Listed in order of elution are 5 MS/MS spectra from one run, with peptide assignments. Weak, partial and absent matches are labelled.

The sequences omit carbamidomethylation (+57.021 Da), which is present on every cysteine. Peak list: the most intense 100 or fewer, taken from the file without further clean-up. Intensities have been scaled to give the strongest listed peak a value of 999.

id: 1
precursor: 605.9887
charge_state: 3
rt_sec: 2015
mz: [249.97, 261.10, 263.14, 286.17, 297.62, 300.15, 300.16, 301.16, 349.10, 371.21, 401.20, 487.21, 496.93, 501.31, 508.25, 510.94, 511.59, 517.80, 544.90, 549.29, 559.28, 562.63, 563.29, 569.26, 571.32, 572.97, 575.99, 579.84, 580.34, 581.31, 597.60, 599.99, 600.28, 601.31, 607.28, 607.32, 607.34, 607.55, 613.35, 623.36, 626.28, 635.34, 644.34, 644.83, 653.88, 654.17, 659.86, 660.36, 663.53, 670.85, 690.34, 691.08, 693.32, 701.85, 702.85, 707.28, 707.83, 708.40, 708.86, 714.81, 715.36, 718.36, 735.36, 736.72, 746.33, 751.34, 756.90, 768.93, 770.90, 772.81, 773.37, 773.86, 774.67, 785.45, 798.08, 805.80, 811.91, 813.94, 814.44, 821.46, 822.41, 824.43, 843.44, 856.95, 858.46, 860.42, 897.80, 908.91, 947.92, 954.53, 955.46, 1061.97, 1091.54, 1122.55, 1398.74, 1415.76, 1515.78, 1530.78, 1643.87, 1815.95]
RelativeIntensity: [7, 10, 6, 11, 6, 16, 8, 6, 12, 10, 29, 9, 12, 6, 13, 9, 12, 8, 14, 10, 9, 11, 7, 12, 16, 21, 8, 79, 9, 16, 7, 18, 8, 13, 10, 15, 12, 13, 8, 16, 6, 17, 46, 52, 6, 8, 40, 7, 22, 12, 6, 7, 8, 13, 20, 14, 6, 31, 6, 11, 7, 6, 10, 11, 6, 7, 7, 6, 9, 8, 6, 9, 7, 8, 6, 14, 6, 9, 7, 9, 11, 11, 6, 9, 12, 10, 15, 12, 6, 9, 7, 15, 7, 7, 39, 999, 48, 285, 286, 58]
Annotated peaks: 501.31 = y4+; 579.84 = y10++; 659.86 = y11++; 1415.76 = y12+; 1530.78 = y13+; 510.94 = y13+++; 1643.87 = y14+; 286.17 = b3+; 401.20 = b4+; 571.32 = y10-NH3++; 1398.74 = y12-NH3+; 599.99 = prec-H2O+++; 1815.95 = prec+; 580.34 = y10++ iso1; 660.36 = y11++ iso1
Candidate sequences:
  TAIDPCPSGFRLPTRK | 90%
Monoisotopic mass: 1814.9461 Da; Cleavages seen: 6 of 15; Measured neutral mass: 1814.944 Da

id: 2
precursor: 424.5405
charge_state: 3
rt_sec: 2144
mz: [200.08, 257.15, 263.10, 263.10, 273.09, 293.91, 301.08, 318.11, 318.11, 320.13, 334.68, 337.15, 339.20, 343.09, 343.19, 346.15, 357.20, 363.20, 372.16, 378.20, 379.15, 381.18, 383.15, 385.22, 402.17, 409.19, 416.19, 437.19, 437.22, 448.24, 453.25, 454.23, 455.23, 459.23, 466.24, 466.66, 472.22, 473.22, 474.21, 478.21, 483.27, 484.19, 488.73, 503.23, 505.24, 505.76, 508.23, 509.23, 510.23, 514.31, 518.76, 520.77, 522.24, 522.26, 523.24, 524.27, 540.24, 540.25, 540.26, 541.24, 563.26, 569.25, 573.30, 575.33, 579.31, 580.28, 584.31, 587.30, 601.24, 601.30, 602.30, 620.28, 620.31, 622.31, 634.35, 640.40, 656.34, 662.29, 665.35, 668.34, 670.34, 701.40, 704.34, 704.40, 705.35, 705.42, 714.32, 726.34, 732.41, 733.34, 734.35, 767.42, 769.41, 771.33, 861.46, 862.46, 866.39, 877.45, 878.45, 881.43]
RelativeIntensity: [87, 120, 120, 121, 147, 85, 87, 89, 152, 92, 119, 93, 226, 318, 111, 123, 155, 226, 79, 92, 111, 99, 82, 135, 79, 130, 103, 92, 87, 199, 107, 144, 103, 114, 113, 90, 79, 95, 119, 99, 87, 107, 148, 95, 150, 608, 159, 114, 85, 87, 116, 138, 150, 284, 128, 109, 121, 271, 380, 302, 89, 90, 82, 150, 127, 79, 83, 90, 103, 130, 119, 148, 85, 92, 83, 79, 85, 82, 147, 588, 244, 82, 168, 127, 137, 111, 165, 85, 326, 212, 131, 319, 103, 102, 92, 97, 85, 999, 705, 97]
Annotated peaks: 540.25 = y4+; 668.34 = y5+; 334.68 = y5++; 767.42 = y6+; 448.24 = y7++; 505.76 = y8++; 563.26 = b9++; 522.24 = y4-H2O+; 488.73 = b8-H2O++
Candidate sequences:
  NFDQVKDFMK | 99%
Monoisotopic mass: 1270.6016 Da; Cleavages seen: 6 of 9; Organism: Chryseobacterium nematophagum; Measured neutral mass: 1270.600 Da

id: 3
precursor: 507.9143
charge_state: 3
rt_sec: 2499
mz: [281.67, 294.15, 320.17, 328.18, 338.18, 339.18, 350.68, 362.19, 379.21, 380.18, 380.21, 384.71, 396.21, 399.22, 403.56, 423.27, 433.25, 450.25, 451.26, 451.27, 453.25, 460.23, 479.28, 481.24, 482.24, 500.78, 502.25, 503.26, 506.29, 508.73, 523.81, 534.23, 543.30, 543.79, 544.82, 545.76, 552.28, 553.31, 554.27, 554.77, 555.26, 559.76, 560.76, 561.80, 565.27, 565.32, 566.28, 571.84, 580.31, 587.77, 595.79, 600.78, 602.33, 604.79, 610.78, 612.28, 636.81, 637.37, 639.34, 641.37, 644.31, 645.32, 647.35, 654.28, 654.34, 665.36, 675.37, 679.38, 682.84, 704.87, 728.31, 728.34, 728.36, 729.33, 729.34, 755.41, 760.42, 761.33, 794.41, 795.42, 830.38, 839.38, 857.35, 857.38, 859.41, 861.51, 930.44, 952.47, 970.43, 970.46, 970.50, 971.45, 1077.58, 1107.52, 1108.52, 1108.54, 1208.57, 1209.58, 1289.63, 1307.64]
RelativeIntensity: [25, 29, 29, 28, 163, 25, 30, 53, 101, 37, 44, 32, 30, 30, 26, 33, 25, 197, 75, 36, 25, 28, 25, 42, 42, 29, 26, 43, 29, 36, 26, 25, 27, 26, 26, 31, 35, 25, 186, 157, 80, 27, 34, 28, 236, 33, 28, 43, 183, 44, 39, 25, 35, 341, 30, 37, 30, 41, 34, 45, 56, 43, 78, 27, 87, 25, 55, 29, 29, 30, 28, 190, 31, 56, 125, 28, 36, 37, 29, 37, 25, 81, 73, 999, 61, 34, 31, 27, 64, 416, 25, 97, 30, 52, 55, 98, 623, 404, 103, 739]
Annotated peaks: 379.21 = y3+; 450.25 = y4+; 565.27 = y5+; 728.34 = y6+; 857.38 = y7+; 970.46 = y8+; 1107.52 = y9+; 554.27 = y9++; 1208.57 = y10+; 604.79 = y10++; 1307.64 = y11+; 552.28 = b5+; 665.36 = b6+; 794.41 = b7+; 362.19 = y3-NH3+; 839.38 = y7-H2O+; 595.79 = y10-H2O++; 1289.63 = y11-H2O+; 647.35 = b6-H2O+; 637.37 = a6+; 320.17 = int. VTH-H2O; 338.18 = int. VTH; 451.26 = int. VTHI; 481.24 = int. THIE; 380.21 = y3+ iso1; 729.34 = y6+ iso1; 1108.52 = y9+ iso1; 1209.58 = y10+ iso1
Candidate sequences:
  DVVTHIEYDAFGR | 99%
Monoisotopic mass: 1520.7260 Da; Cleavages seen: 9 of 12; Measured neutral mass: 1520.721 Da

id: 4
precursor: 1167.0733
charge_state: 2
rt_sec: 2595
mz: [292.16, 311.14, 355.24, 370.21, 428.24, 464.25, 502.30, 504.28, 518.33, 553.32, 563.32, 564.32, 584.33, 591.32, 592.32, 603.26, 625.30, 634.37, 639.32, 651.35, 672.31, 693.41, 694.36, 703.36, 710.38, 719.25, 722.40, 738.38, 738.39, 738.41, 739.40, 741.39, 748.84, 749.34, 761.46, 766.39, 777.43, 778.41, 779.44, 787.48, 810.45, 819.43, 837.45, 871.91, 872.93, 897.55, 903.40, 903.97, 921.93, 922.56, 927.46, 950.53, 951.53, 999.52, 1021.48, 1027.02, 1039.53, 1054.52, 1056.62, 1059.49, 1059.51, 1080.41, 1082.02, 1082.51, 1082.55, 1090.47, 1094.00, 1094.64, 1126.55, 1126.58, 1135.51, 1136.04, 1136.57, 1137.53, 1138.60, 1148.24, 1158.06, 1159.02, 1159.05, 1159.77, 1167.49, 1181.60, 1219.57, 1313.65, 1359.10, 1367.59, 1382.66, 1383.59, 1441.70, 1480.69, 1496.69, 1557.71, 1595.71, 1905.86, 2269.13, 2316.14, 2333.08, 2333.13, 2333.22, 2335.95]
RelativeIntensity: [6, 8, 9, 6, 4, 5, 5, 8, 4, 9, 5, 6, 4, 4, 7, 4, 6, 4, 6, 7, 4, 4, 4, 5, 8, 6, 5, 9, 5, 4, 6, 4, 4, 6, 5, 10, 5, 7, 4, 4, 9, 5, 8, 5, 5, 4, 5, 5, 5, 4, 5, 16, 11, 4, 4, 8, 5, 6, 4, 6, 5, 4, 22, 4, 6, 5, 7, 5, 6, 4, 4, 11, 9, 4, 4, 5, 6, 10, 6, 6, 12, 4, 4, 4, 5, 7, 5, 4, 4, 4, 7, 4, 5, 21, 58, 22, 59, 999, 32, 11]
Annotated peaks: 518.33 = y5+; 1021.48 = y10+; 1135.51 = y11+; 1383.59 = y13+; 1496.69 = y14+; 748.84 = y14++; 871.91 = y16++; 1905.86 = y17+; 1082.02 = y20++; 591.32 = b6+; 738.38 = b7+; 837.45 = b8+; 950.53 = b9+; 1441.70 = b13+; 1094.00 = b21++; 703.36 = y7-NH3+; 1219.57 = y12-NH3+; 819.43 = b8-H2O+; 563.32 = a6+; 710.38 = a7+; 1158.06 = prec-H2O++; 2333.13 = prec+; 749.34 = y14++ iso1; 951.53 = b9+ iso1
Candidate sequences:
  VASGIYFVLM(+15.99)TNEDGSDKATAK | 60%
Measured neutral mass: 2332.132 Da

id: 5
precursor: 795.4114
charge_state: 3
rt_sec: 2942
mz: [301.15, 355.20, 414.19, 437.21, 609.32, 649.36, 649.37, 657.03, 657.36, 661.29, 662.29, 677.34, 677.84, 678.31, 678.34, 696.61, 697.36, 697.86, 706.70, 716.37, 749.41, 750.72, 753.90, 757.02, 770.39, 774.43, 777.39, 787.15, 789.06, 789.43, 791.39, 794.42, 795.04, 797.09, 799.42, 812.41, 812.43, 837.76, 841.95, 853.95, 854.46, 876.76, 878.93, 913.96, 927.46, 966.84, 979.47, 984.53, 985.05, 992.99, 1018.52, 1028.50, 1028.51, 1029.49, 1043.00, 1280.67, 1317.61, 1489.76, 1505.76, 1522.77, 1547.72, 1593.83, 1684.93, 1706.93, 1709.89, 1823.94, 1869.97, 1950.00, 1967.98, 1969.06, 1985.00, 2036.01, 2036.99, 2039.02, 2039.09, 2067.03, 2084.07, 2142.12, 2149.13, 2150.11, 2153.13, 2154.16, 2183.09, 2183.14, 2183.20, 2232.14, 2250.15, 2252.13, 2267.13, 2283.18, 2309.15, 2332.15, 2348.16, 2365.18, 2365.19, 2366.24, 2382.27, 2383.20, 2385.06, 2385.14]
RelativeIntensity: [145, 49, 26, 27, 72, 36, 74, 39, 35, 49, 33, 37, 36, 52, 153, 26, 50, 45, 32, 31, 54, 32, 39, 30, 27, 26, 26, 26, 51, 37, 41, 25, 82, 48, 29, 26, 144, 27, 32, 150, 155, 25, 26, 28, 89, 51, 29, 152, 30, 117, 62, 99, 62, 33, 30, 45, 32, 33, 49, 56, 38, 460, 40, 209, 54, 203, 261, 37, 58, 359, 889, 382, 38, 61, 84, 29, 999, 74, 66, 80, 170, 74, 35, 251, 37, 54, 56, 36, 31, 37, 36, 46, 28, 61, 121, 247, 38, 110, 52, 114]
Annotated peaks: 749.41 = y6+; 697.36 = y12++; 753.90 = y13++; 1593.83 = y14+; 1706.93 = y15+; 853.95 = y15++; 1869.97 = y16+; 1985.00 = y17+; 992.99 = y17++; 2084.07 = y18+; 2183.14 = y19+; 301.15 = b3+; 678.31 = b6+; 791.39 = b7+; 1489.76 = y13-NH3+; 1967.98 = y17-NH3+; 2067.03 = y18-NH3+; 661.29 = b6-NH3+; 662.29 = b6-NH3+ iso1; 697.86 = y12++ iso1; 854.46 = y15++ iso1
Candidate sequences:
  SNVVDYISLNGTSERNDILFK | 90%
Monoisotopic mass: 2383.2020 Da; Cleavages seen: 9 of 20; Organism: Chryseobacterium nematophagum; Measured neutral mass: 2383.212 Da

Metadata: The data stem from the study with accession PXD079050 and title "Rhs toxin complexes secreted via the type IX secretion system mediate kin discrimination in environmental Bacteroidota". In terms of species, the sample is from Chryseobacterium nematophagum. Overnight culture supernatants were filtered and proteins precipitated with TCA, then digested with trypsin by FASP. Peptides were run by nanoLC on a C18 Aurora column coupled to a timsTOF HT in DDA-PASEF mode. Peptides were produced with trypsin as the protease. Note that the instrument was timsTOF HT.